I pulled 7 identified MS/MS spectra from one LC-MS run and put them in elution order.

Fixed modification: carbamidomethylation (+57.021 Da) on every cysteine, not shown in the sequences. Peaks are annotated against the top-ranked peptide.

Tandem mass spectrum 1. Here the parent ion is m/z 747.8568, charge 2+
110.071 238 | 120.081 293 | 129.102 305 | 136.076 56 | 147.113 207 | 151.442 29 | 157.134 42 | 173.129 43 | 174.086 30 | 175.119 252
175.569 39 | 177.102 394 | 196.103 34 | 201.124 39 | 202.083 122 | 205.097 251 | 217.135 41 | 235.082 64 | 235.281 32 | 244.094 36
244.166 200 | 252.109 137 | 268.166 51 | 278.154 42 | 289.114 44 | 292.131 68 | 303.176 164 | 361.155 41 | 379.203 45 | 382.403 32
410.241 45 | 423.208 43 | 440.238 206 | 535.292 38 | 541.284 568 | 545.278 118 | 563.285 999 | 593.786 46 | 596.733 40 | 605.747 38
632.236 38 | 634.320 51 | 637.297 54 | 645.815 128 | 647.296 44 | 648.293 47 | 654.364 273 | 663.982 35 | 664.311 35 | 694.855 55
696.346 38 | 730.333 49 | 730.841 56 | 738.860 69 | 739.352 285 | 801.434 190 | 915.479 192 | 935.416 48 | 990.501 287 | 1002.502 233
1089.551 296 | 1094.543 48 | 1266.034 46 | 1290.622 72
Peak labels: 110.07 Imm-H, 120.08 Imm-F, 174.09 internal-SN-CO, 175.12 y1, 177.10 a2, 202.08 internal-SN, 205.10 b2, 289.11 internal-SNS, 292.13 b3, 303.18 y2, 423.21 y3-NH3, 440.24 y3, 541.28 y4, 545.28 y9++, 593.79 y10-NH3++, 637.30 y11-NH3++, 645.82 y11++, 654.36 y5, 738.86 parent-H2O++, 739.35 parent-NH3++, 801.43 y6, 915.48 y7, 1002.50 y8, 1089.55 y9, 1290.62 y11
Sequences that fit: {"GFSNSSNFITHQR": "secure, 99%"}
Intensity explained: 57% | Backbone bonds with an ion: 11 of 12 | Organism: Homo sapiens | Neutral mass: 1493.699 Da

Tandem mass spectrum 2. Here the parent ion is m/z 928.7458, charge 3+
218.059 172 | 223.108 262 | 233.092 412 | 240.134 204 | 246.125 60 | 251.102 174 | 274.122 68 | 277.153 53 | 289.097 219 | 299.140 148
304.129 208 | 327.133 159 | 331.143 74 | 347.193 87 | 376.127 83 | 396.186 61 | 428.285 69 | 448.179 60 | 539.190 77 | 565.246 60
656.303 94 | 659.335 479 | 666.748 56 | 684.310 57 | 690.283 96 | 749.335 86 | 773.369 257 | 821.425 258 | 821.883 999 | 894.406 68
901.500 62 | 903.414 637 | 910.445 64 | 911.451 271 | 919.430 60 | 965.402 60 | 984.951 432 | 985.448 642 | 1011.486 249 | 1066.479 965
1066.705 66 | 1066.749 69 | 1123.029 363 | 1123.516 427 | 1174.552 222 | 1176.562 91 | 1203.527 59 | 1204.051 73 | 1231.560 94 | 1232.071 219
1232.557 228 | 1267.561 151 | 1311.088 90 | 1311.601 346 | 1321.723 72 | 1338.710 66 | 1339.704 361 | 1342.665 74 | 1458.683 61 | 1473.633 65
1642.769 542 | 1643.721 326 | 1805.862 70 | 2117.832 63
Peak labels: 218.06 internal-GC, 223.11 a2, 233.09 b2-H2O, 246.13 internal-CI-CO, 251.10 b2, 274.12 internal-CI, 277.15 internal-IY, 289.10 internal-AGC, 299.14 internal-YY-CO, 304.13 b3-H2O, 327.13 internal-YY, 331.14 internal-GCI, 347.19 y3, 376.13 internal-SAGC, 539.19 b5, 656.30 y11++, 659.34 y6, 773.37 y7, 821.88 y14++, 894.41 y15-H2O++, 903.41 y15++, 910.45 y8, 911.45 y8 M+1, 984.95 y16++, 985.45 y16++ M+1, 1011.49 y9, 1066.48 y17++, 1123.03 y18++, 1174.55 y10, 1231.56 y20++, 1232.07 y20++ M+1, 1311.60 y11, 1458.68 y12, 1642.77 y14
Sequences that fit: {"YSAGCIYYYPSFHYTHNPSQAEK with an M+1 precursor": "probable, 90%"}
Intensity explained: 72% | Backbone bonds with an ion: 15 of 22 | Organism: Homo sapiens | Neutral mass: 2783.216 Da (M+1 peak)

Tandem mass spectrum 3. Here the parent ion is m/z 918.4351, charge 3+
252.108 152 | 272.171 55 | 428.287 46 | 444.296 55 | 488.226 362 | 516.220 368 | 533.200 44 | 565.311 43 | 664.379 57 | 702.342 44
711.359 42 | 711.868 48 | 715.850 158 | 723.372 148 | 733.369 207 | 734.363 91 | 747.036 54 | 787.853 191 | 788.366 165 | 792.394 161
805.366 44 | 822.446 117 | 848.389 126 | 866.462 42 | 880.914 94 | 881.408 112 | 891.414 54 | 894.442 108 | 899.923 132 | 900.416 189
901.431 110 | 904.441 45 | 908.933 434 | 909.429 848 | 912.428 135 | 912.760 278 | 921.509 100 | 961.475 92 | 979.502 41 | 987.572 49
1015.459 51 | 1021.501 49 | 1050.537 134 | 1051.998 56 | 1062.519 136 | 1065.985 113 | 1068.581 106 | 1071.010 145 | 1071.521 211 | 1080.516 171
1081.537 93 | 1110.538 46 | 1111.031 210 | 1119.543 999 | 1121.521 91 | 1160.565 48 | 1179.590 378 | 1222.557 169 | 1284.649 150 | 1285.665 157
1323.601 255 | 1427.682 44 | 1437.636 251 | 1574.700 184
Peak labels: 252.11 internal-NH, 444.30 y4, 488.23 a4, 516.22 b4, 565.31 internal-PPALW, 664.38 internal-PPALWV, 715.85 b12++, 733.37 y6, 787.85 y13++, 848.39 y7, 894.44 b8, 912.43 parent-H2O+++, 912.76 parent-NH3+++, 961.48 y8, 1062.52 y9, 1071.01 y18++, 1071.52 y18++ M+1, 1080.52 b9, 1110.54 y19-H2O++, 1111.03 y19-NH3++, 1119.54 y19++, 1179.59 b10, 1222.56 y10, 1323.60 y11, 1437.64 y12, 1574.70 y13
Sequences that fit: {"YTNHPPALWVHNTCTLDCEVAVR": "secure, 99%"}
Intensity explained: 55% | Backbone bonds with an ion: 13 of 22 | Organism: Homo sapiens | Neutral mass: 2752.283 Da

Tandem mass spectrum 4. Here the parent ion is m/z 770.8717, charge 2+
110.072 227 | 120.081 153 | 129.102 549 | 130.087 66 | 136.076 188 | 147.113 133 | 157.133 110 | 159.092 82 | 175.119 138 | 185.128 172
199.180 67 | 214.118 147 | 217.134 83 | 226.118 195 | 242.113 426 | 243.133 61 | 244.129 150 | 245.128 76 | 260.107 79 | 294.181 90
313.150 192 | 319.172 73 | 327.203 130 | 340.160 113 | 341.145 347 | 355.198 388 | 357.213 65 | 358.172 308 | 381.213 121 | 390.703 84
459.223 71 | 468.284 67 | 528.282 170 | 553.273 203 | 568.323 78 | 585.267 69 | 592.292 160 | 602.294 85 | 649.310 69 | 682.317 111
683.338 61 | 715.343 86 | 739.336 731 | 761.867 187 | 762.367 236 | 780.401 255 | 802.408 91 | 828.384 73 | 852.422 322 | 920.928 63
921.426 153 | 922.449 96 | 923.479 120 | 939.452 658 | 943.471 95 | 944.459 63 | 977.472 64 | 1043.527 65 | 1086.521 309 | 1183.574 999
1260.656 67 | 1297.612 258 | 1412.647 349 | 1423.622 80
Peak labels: 120.08 Imm-F, 175.12 y1, 217.13 internal-PF-CO, 226.12 b2-H2O, 244.13 b2, 245.13 internal-PF, 319.17 y3, 340.16 b3-H2O, 341.15 b3-NH3, 358.17 b3, 553.27 y5, 585.27 b5-NH3, 592.29 y11++, 602.29 b5, 649.31 y12++, 682.32 y6, 739.34 y7, 761.87 parent-H2O++, 762.37 parent-H2O++ M+1, 802.41 b7, 852.42 y8, 939.45 y9, 1086.52 y10, 1183.57 y11, 1297.61 y12, 1412.65 y13
Sequences that fit: {"KDNPFSLGESFGSR": "secure, 99%"}
Intensity explained: 56% | Backbone bonds with an ion: 11 of 13 | Organism: Homo sapiens | Neutral mass: 1539.729 Da

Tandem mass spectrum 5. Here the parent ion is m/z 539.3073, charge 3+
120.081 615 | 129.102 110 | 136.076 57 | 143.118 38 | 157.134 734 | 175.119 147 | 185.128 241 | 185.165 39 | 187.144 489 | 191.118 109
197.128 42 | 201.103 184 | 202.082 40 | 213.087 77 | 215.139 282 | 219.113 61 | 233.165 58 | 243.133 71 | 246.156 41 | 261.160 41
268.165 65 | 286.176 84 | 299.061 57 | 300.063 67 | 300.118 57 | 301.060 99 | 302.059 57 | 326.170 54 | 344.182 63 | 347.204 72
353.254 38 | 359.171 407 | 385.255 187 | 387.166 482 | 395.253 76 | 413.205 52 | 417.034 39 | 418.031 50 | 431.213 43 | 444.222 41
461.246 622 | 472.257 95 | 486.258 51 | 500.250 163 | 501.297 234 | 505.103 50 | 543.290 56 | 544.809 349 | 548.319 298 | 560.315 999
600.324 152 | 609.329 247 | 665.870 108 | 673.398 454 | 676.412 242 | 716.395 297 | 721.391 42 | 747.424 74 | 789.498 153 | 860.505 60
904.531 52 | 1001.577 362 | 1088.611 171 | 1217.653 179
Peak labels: 136.08 Imm-Y, 157.13 a2, 175.12 y1, 185.13 b2, 187.14 internal-IT-CO, 197.13 internal-IT-H2O, 213.09 internal-PD, 215.14 internal-IT, 243.13 internal-LE, 268.17 b3-H2O, 286.18 b3, 300.12 internal-SPD, 326.17 internal-PDI, 344.18 internal-TLE, 385.26 y3, 395.25 y6++, 413.21 internal-SPDI, 431.21 internal-TLES, 501.30 y8++, 544.81 y9++, 548.32 y4, 600.32 y10-H2O++, 609.33 y10++, 665.87 y11++, 676.41 y5, 716.40 y12++, 789.50 y6, 904.53 y7, 1001.58 y8, 1088.61 y9, 1217.65 y10
Sequences that fit: {"AITLESPDIKYPLR": "secure, 99%"}
Intensity explained: 51% | Backbone bonds with an ion: 11 of 13 | Organism: Homo sapiens | Neutral mass: 1614.900 Da

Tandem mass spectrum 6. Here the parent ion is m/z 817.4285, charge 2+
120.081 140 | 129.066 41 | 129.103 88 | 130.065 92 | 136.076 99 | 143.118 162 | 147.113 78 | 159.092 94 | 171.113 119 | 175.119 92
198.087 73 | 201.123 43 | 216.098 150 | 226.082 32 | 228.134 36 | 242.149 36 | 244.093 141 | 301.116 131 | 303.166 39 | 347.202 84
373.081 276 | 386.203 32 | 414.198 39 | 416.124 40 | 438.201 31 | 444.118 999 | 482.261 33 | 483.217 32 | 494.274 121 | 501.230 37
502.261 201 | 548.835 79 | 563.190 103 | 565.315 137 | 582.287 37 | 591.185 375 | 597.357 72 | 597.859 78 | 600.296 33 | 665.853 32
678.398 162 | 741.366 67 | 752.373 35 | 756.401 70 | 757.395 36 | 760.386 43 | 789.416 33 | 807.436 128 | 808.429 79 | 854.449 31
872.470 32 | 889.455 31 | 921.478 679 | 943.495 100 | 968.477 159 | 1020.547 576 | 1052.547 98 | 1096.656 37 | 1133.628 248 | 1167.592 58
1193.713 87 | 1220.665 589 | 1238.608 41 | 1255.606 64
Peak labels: 120.08 Imm-F, 143.12 a2, 171.11 b2, 175.12 y1, 198.09 internal-QS-H2O, 201.12 internal-SL, 216.10 internal-QS, 244.09 internal-N(deam)Q, 301.12 internal-GN(deam)Q, 347.20 y3, 386.20 a4, 414.20 b4, 483.22 b5-H2O, 494.27 y4, 501.23 b5, 502.26 y9-NH3++, 565.32 y5, 665.85 y12-H2O++, 678.40 y6, 752.37 y14-NH3++, 807.44 y7, 808.43 parent-H2O++, 921.48 y8, 1020.55 y9, 1133.63 y10, 1220.67 y11
Sequences that fit: {"IGN(deam)QSLVNELAFTAR": "probable, 85%", "IGNQ(deam)SLVNELAFTAR": "outside chance, 15%"}
Intensity explained: 53% | Backbone bonds with an ion: 11 of 14 | Organism: Homo sapiens | Neutral mass: 1632.842 Da

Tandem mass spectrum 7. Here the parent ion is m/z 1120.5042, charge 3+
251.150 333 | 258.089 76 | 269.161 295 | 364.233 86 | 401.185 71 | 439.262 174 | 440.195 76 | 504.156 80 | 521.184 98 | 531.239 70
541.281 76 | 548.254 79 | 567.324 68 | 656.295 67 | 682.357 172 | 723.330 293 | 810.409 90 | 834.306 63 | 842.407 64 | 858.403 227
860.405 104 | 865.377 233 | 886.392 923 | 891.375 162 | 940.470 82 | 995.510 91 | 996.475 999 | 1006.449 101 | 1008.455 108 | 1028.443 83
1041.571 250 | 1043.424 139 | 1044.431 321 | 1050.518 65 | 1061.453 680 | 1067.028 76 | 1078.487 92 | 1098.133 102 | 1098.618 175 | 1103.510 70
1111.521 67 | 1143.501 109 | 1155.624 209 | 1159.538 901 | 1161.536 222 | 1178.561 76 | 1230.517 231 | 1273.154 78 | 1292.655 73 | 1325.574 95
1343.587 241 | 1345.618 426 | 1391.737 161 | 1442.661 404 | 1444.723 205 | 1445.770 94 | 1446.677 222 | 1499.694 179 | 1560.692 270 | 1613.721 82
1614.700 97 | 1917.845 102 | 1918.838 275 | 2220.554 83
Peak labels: 251.15 b2, 258.09 internal-PC, 269.16 y2, 364.23 b3, 439.26 y4, 567.32 y5, 682.36 y6, 723.33 b6, 810.41 y7, 858.40 a7, 865.38 y14-NH3++, 886.39 b7, 996.48 y9, 1159.54 y10, 1230.52 b10, 1325.57 b11-H2O, 1343.59 b11, 1345.62 y11, 1442.66 b12, 1446.68 y12, 1499.69 b13, 1560.69 y13, 1613.72 b14, 1614.70 b27++, 1917.85 y16
Sequences that fit: {"LHLDEDYPCSLVGNWNTWYGEQDQAVHL": "secure, 99%"}
Intensity explained: 59% | Backbone bonds with an ion: 20 of 27 | Organism: Homo sapiens | Neutral mass: 3358.491 Da

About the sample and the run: The material is from Homo sapiens. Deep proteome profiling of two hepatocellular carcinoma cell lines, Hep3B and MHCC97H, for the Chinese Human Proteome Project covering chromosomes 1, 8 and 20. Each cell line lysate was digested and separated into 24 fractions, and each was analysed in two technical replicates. Recorded for this sample: run type: fraction series; strain: Hep3B; material: cells; health: hepatocellular carcinoma; method: Q Exactive, data-dependent LC-MS/MS; fraction: fraction 9. Note that fragmentation was by HCD.